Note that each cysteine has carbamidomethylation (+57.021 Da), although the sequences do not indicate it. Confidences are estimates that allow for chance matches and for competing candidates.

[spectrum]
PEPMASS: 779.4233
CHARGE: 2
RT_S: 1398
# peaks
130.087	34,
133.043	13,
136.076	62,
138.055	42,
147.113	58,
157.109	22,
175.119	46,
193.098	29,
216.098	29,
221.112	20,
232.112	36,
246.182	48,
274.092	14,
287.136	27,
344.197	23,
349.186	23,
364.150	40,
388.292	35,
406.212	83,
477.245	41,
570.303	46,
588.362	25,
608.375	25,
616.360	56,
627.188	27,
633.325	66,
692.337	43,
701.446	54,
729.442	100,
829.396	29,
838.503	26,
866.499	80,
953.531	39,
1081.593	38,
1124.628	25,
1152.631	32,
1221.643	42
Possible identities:
- RAQFILHSQACVK (prob. 0.99)
Mods: only the fixed ones
Monoisotopic mass: 1556.8246 Da
Precursor mass error: +4.8 ppm
Intensity explained: 60%
Bond coverage: 8 of 12
From protein: Complement C3 (C3, A0A9L0RG95)
Observed mass: 1556.832 Da
Peak annotations:
* 130.087 = y_1-NH3
* 133.043 = Imm-C(cam)
* 147.113 = y_1
* 216.098 = SQ internal
* 246.182 = y_2
* 287.136 = SQA internal
* 406.212 = y_3
* 477.245 = y_4
* 588.362 = a_5
* 616.360 = b_5
* 692.337 = y_6
* 701.446 = a_6
* 729.442 = b_6
* 829.396 = y_7
* 838.503 = a_7
* 866.499 = b_7
* 953.531 = b_8
* 1081.593 = b_9
* 1124.628 = a_10
* 1152.631 = b_10

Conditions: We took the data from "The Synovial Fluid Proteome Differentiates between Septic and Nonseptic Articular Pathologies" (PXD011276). The sample was obtained from Equus caballus. Sample details: material: synovial fluid; health: osteochondrosis; extract: ProteoMiner low-abundance protein enrichment, on-bead tryptic digest. The protease used was trypsin. The instrument used was Q Exactive.